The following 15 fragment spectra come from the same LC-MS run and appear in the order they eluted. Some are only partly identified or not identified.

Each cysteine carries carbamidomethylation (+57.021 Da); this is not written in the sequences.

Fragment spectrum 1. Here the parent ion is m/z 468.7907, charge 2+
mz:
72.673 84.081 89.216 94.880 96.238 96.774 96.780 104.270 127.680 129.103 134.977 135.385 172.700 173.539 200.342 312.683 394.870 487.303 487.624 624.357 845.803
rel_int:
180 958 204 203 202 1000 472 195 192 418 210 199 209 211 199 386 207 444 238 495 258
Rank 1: KAIHIQAR (0.90)
Chemical formula: C41H73N15O10
Calculated mass: 935.5665 Da
Stretches of unproven order: K1-I3, I5-R8
Assignments: 84.08: Imm-K-17, 624.36: y5, 487.30: y4, 312.68: y5^2+

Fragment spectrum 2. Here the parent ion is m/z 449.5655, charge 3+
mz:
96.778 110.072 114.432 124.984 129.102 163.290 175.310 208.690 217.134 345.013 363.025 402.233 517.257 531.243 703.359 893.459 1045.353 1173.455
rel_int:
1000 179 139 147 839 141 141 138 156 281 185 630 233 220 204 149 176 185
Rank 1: SKEGEISVDPTGK (0.90)
Chemical formula: C56H95N15O23
Calculated mass: 1345.6725 Da
Stretches of unproven order: S1-E5, S7-V8, P10-K13
Assignments: 129.10: y1-18, 402.23: y4, 517.26: y5, 531.24: b5, 703.36: y7

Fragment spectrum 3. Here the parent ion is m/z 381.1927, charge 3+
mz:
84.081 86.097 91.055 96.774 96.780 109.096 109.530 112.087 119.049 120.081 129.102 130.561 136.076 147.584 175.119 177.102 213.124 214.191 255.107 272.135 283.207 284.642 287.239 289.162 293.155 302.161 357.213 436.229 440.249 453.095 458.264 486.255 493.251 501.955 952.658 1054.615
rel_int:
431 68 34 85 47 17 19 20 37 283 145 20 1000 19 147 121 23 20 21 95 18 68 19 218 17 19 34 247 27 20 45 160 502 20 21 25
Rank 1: KIDEYGFNR (0.99)
Chemical formula: C51H76N14O16
Calculated mass: 1140.5564 Da
Stretches of unproven order: K1-D3
Assignments: 136.08: Imm-Y, 493.25: y4, 84.08: Imm-K-17, 120.08: Imm-F, 436.23: y3, 289.16: y2, 486.26: b4, 175.12: y1, 272.14: y2-17, 86.10: Imm-L/I, 458.26: a4, 357.21: b3, 214.19: a2, 112.09: Imm-R-17

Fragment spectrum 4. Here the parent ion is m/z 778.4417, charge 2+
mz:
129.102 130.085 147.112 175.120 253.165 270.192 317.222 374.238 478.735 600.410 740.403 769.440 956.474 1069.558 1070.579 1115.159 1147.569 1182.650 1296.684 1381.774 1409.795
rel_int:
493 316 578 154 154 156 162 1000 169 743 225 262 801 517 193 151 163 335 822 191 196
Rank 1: IRNEVQTDLIGGIK (0.99)
Chemical formula: C67H118N20O22
Calculated mass: 1554.8730 Da
Stretches of unproven order: I1-R2, N3-Q6, T7-D8
Assignments: 374.24: y4, 1296.68: b12, 956.47: b8, 600.41: y6, 147.11: y1, 1069.56: b9, 129.10: y1-18, 1182.65: b10, 130.09: y1-17, 769.44: precursor-18^2+, 740.40: b6, 478.74: b8^2+, 317.22: y3, 270.19: b2, 253.17: b2-17

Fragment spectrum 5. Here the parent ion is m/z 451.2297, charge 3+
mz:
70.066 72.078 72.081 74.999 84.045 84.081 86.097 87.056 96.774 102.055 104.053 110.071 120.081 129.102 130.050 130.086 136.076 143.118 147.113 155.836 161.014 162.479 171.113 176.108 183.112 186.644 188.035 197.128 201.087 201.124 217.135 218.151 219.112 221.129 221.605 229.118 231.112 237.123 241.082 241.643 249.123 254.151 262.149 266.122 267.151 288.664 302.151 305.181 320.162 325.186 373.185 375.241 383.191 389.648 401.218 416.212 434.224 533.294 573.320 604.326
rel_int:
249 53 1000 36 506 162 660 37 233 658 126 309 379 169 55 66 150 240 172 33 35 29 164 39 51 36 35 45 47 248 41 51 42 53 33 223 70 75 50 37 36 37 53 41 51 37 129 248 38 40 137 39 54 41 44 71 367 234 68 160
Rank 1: VAFTAEEAVESAK (0.99)
Chemical formula: C59H94N14O22
Calculated mass: 1350.6667 Da
Stretches of unproven order: V1-A2, F3-E7
Assignments: 72.08: Imm-V, 102.06: Imm-E, 84.05: Imm-E-18, 120.08: Imm-F, 434.22: y4, 201.12: y2-17, 305.18: y3, 143.12: a2, 533.29: y5, 229.12: int VE, 147.11: y1, 129.10: y1-18, 171.11: b2, 84.08: Imm-K-17, 604.33: y6, 302.15: int AFT-18, 416.21: y4-18, 231.11: int FT-18, 130.09: y1-17, 221.13: int FT-28, 267.15: y5^2+, 218.15: y2, 201.09: int AE, 401.22: b4-18, 219.11: int AF, 320.16: int AFT, 249.12: int FT

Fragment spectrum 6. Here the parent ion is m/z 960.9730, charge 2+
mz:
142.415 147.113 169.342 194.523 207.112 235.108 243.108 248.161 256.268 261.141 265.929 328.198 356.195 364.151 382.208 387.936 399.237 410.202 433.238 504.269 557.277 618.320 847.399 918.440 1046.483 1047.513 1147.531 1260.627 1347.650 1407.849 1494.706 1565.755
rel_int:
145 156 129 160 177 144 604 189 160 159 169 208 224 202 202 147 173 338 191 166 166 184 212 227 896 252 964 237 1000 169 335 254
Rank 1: GANIAFSLTGAANDNANATK (0.99)
Chemical formula: C80H129N25O30
Calculated mass: 1919.9337 Da
Stretches of unproven order: G1-N3, G10-A11, N13-D14, N17-A18
Assignments: 1347.65: y14, 1147.53: y12, 1046.48: y11, 243.11: b3, 410.20: b5-17, 1494.71: y15, 1565.76: y16, 1260.63: y13, 918.44: y9, 356.20: b4, 847.40: y8, 328.20: a4, 433.24: y4, 248.16: y2, 618.32: y6, 207.11: int FS-28, 504.27: y5, 557.28: b6-17, 147.11: y1, 235.11: int FS

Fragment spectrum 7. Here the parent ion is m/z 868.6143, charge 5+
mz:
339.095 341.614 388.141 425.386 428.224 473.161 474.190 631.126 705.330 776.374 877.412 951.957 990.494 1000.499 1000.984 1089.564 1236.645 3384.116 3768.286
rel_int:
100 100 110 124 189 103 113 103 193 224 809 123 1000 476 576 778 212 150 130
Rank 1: NSGELTFLNHQLIDGPSPCHVSVDDQNQFVLTANYHSGK (0.60)
Assignments: 990.49: y9, 877.41: y8, 1089.56: y10, 776.37: y7, 1236.65: y11, 705.33: y6, 428.22: y4, 951.96: b18-18^2+, 388.14: b4, 473.16: int DDQN

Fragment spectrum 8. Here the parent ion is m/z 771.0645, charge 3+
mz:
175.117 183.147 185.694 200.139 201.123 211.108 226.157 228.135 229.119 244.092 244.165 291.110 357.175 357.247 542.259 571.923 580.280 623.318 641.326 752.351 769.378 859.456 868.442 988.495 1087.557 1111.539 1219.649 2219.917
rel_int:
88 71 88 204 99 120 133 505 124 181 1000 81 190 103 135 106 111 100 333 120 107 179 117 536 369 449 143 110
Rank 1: NLEGQVQVQDIVESANETIPK (0.99)
Chemical formula: C98H163N27O37
Calculated mass: 2310.1703 Da
Stretches of unproven order: N1-L2, G4-Q5, Q9-D10, S14-T18, P20-K21
Assignments: 244.17: y2, 988.50: y9, 228.14: b2, 1111.54: b10, 1087.56: y10, 641.33: b6, 200.14: a2, 357.18: b3, 244.09: int QD, 859.46: y8, 542.26: b5, 226.16: y2-18, 229.12: int DI, 752.35: b7-17, 211.11: b2-17, 868.44: b8, 769.38: b7, 357.25: y3, 623.32: b6-18, 201.12: int DI-28

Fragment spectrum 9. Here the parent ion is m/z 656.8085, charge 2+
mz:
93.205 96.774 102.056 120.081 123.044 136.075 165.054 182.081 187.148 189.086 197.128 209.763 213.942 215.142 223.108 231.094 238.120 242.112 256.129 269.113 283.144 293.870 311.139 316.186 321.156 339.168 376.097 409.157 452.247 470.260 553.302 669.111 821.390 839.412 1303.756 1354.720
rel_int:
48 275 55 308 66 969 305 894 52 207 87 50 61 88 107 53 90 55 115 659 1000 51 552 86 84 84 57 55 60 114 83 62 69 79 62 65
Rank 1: FYYPGTTLTSY (0.90)
Chemical formula: C64H85N11O19
Calculated mass: 1311.6023 Da
Stretches of unproven order: F1-Y2, P4-T9
Assignments: 283.14: a2, 136.08: Imm-Y, 182.08: y1, 269.11: y2, 311.14: b2, 120.08: Imm-F, 189.09: int TS, 256.13: int PGT, 470.26: int PGTTL, 238.12: int PGT-18, 316.19: int TTL, 839.41: y8, 821.39: y8-18

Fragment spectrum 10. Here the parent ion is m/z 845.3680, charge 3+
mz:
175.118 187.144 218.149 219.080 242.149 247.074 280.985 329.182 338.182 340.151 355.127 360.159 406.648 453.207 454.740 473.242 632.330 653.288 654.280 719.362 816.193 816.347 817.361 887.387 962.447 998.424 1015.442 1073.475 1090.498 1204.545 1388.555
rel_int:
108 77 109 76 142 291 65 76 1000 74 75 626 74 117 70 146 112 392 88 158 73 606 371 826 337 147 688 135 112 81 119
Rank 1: MDLIEDQDTEDTIQAYAEDYR (0.99)
Chemical formula: C106H160N26O44S
Calculated mass: 2533.0802 Da
Stretches of unproven order: M1-D2, E5-I13, A17-E18
Assignments: 338.18: y2, 887.39: y7, 1015.44: y8, 360.16: b3, 816.35: y6, 653.29: y5, 247.07: b2, 998.42: y8-17, 473.24: b4, 242.15: int IQ, 1388.56: b12-18, 453.21: y3, 175.12: y1, 219.08: a2

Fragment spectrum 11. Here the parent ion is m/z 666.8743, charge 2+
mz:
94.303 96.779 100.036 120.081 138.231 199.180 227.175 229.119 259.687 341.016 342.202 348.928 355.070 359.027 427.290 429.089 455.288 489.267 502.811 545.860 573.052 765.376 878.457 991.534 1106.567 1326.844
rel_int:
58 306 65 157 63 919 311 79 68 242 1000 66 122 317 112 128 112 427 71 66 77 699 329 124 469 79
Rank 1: LLDLIFEGGIDK (0.90)
Chemical formula: C62H101N13O19
Calculated mass: 1331.7337 Da
Stretches of unproven order: F6-E7, G8-K12
Assignments: 342.20: b3, 199.18: a2, 765.38: y7, 1106.57: y10, 489.27: y5, 878.46: y8, 227.18: b2, 120.08: Imm-F, 991.53: y9, 455.29: b4, 427.29: a4, 229.12: int LD

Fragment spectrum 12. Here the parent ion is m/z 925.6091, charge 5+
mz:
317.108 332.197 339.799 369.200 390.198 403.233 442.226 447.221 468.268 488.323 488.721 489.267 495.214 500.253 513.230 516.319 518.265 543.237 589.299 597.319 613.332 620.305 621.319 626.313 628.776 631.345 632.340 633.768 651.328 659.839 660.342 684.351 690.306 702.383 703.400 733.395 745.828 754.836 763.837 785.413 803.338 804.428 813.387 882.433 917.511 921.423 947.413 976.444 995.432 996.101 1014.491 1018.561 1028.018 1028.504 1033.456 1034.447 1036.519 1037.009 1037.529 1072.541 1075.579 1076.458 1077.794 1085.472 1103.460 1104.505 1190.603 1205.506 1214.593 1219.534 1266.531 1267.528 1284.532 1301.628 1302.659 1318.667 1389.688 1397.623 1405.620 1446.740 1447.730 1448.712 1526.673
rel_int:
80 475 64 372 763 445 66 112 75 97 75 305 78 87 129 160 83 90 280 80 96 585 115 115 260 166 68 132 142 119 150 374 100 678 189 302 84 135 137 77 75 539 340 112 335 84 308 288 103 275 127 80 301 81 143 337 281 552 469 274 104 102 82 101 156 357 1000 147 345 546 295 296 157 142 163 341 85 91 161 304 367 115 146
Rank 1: TSTDYHEISSYLELNADYLHTMATFDEAWDQYESEVHGR (0.90)
Chemical formula: C203H287N51O72S
Calculated mass: 4623.0085 Da
Stretches of unproven order: T1-I8, S10-Y11, L14-D26, E27-A28, H37-R39
Assignments: 1219.53: y10, 684.35: y6, 369.20: y3, 1104.51: y9, 813.39: y7, 1034.45: b9, 947.41: b8, 1267.53: b11-18 13C, 1266.53: b11-18, 976.44: y8, 1405.62: y11, 1284.53: b11, 1103.46: b10-18, 1526.67: b13, 1033.46: y26^3+, 763.84: b13^2+, 754.84: b13-18^2+, 633.77: b11-18^2+, 1076.46: y27^3+, 690.31: b12-18^2+, 1397.62: b12, 597.32: y5, 468.27: y4, 488.72: y8^2+, 803.34: y13^2+

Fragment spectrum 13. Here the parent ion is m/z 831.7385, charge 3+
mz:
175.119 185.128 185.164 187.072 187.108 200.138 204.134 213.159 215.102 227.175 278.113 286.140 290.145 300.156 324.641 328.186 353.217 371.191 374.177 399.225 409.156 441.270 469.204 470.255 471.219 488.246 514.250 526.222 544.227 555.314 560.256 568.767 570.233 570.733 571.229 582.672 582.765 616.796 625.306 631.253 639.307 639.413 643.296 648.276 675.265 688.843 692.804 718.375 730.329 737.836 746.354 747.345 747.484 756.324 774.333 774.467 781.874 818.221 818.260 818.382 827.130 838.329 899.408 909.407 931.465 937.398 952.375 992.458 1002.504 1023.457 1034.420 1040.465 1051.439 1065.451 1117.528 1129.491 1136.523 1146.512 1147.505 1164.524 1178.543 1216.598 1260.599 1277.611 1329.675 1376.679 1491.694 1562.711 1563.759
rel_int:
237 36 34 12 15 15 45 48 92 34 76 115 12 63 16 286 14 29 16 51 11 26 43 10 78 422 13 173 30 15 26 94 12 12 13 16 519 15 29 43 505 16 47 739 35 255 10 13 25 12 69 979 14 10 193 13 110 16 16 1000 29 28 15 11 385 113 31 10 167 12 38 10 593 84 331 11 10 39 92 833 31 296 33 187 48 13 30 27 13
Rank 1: VPSTEEMYNIIVDALAVCPTDR (0.90); or PVSTEEMYNIIVDALAVCPTDR (0.10)
The peaks leave doubt about the order of one residue pair.
Chemical formula: C107H173N27O37S2
Calculated mass: 2492.1927 Da
Stretches of unproven order: V1-E5, P19-T20
Assignments (first sequence): 818.38: y7, 747.35: y6, 1164.52: b10, 648.28: y5, 1051.44: b9, 488.25: y4, 931.47: y8, 1117.53: y10, 1216.60: y11, 328.19: int IVD, 175.12: y1, 774.33: b7, 1277.61: b11, 1002.50: y9, 286.14: int PST, 937.40: b8, 1147.51: b10-17, 215.10: int VD, 471.22: y4-17, 278.11: int YN, 300.16: int DAL, 399.23: int IVDA, 213.16: int IV, 1329.68: y12, 643.30: b6, 631.25: y5-17, 1146.51: b10-18, 1034.42: b9-17, 185.13: int AL, 675.27: int PSTEEM, 185.16: int IV-28, 227.18: int II, 544.23: int PSTEE, 1491.69: b13, 371.19: int DALA, 441.27: int IIVD, 324.64: y5^2+, 374.18: y6^2+, 187.11: int VD-28, 1376.68: b12, 514.25: b5, 187.07: int DA, 290.15: y2, 409.16: int MYN, 909.41: a8, 1136.52: a10, 756.32: b7-18

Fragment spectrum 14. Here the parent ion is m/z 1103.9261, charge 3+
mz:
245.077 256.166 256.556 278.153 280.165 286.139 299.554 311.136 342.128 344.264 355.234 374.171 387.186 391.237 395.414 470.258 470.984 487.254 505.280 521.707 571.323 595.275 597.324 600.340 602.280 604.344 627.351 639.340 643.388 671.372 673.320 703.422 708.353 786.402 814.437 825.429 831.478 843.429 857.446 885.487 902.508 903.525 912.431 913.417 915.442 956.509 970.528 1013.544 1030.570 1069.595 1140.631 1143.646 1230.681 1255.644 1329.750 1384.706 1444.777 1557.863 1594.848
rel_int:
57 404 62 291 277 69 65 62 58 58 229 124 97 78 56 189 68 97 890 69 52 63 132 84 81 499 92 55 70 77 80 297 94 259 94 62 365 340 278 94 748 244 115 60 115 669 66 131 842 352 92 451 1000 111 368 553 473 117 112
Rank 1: ALAVDPEFIIADEPISALDVSIQAQVVNLMK (0.99)
Chemical formula: C149H245N35O47S
Calculated mass: 3308.7578 Da
Stretches of unproven order: A1-A3, P6-F8, P14-I15, S16-A17, M30-K31
Assignments: 1230.68: y11, 505.28: y4, 1030.57: y9, 902.51: y8, 956.51: b9, 1384.71: b13, 604.34: y5, 1444.78: y13, 1143.65: y10, 256.17: b3, 1329.75: y12, 831.48: y7, 1069.60: b10, 843.43: b8, 703.42: y6, 278.15: y2, 355.23: b4, 470.26: b5, 597.32: int PISALD, 1013.54: y9-17, 374.17: int PEF, 1557.86: y14, 1594.85: b15, 1255.64: b12, 487.25: int PEFI, 387.19: int SALD, 814.44: y7-17, 885.49: y8-17, 1140.63: b11, 600.34: int PEFII, 391.24: y3, 671.37: int PEFIIA, 286.14: int AVD, 825.43: b8-18, 342.13: int DPE, 245.08: int DE

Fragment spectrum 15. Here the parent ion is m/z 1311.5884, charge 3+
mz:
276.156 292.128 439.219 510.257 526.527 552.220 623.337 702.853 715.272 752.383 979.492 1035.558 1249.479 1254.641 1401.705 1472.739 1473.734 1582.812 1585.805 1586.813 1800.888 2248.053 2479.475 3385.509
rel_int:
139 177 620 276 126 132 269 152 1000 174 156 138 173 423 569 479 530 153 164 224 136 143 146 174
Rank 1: MEYQYPM[+15.9949]NEDWTTEEAVDVIAFFQQVELAYEK (0.90)
Chemical formula: C178H254N38O59S2
Calculated mass: 3931.7485 Da
Stretches of unproven order: M1-Q4, P6-V19, F23-Q24, Q25-V26, E31-K32
Assignments: 715.27: b5, 439.22: y3, 1401.71: y11, 1473.73: y12 13C, 1472.74: y12, 1254.64: y10, 510.26: y4, 623.34: y5, 1586.81: y13 13C, 292.13: int YQ, 752.38: y6, 1585.81: y13, 979.49: y8, 276.16: y2, 552.22: b4

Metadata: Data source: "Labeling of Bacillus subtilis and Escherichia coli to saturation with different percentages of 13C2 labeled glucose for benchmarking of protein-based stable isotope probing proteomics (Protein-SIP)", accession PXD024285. Organisms in this study: Escherichia coli and Bacillus subtilis subsp. subtilis 6051-HGW. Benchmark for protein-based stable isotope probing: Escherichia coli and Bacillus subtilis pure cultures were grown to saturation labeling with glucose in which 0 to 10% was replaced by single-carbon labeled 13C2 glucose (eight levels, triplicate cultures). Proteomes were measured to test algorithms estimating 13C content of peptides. Experimental condition: strain: ATCC 6051; material: cells; medium: Bacillus minimal medium with glucose; treatment: glucose-2-13C labeling; dose: 0% 13C2 glucose (natural abundance). Proteins were cut into peptides with trypsin. Instrument: Q Exactive Plus; fragmentation: HCD.